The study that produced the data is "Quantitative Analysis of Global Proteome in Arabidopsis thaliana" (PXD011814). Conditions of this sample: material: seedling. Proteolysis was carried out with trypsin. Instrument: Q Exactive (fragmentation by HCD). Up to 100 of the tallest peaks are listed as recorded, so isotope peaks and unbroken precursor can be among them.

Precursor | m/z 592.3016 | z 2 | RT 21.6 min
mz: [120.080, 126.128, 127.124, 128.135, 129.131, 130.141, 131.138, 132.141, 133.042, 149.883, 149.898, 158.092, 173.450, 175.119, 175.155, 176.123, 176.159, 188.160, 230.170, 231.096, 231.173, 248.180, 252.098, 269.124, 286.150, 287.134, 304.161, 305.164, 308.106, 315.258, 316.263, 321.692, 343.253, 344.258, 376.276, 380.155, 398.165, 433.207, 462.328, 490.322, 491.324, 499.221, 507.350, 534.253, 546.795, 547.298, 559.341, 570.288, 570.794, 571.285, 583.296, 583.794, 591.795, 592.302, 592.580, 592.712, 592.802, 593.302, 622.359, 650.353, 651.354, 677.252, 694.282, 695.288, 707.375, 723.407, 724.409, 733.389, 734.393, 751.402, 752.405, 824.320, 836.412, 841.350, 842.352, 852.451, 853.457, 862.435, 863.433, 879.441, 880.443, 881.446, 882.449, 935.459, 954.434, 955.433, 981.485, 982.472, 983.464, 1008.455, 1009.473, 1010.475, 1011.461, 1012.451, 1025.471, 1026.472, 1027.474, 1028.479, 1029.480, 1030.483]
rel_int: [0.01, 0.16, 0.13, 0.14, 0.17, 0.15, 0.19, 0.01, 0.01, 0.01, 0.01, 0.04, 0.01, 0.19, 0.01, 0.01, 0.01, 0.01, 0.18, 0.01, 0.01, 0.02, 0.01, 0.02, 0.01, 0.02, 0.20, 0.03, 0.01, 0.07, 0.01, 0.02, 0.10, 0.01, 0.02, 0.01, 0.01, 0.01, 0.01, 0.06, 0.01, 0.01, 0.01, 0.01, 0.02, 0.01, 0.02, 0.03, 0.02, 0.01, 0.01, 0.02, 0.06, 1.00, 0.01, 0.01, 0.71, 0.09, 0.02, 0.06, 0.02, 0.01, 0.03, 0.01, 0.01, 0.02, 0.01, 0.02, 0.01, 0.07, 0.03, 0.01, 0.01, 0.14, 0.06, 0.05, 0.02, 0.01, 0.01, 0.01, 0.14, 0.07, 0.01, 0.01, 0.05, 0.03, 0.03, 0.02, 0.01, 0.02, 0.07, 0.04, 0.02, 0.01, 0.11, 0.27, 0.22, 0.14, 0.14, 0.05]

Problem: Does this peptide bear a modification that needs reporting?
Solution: Yes, the peptide is modified: a TMT 6/10/11-plex tag on the N-terminus and carbamidomethylation on C3.

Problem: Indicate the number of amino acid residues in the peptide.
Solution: The peptide has 7 residues.

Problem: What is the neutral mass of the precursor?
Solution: Computed: 1182.589 Da. Method: (m/z − 1.00728) × 2.

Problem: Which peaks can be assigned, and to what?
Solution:
* 120.08 = immonium F
* 126.13 = reporter
* 127.12 = reporter
* 128.14 = reporter
* 129.13 = reporter
* 130.14 = reporter
* 131.14 = reporter
* 132.14 = reporter isotope
* 133.04 = immonium C(cam)
* 158.09 = y1-NH3
* 175.12 = y1
* 176.12 = y1 isotope
* 230.17 = whole tag
* 231.10 = internal-TE
* 231.17 = whole tag isotope
* 286.15 = y2-H2O
* 287.13 = y2-NH3
* 304.16 = y2
* 305.16 = y2 isotope
* 308.11 = internal-FC[+57.0215]
* 315.26 = a1
* 316.26 = a1 isotope
* 343.25 = b1
* 344.26 = b1 isotope
* 433.21 = y3
* 462.33 = a2
* 490.32 = b2
* 491.32 = b2 isotope
* 534.25 = y4
* 583.30 = parent-H2O 2+
* 583.79 = parent-NH3 2+
* 592.30 = parent 2+
* 592.80 = parent 2+ isotope
* 593.30 = parent 2+ 2nd isotope
* 622.36 = a3
* 650.35 = b3
* 651.35 = b3 isotope
* 677.25 = y5-NH3
* 694.28 = y5
* 695.29 = y5 isotope
* 723.41 = a4
* 724.41 = a4 isotope
* 733.39 = b4-H2O
* 734.39 = b4-H2O isotope
* 751.40 = b4
* 752.41 = b4 isotope
* 824.32 = y6-NH3
* 841.35 = y6
* 842.35 = y6 isotope
* 852.45 = a5
* 853.46 = a5 isotope
* 862.44 = b5-H2O
* 863.43 = b5-H2O isotope
* 880.44 = b5
* 881.45 = b5 isotope
* 882.45 = b5 2nd isotope

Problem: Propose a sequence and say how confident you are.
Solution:
1) [+229.1629]-IFC[+57.0215]TEER: 99%

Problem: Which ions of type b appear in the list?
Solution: b1, b2, b3, b4 and b5.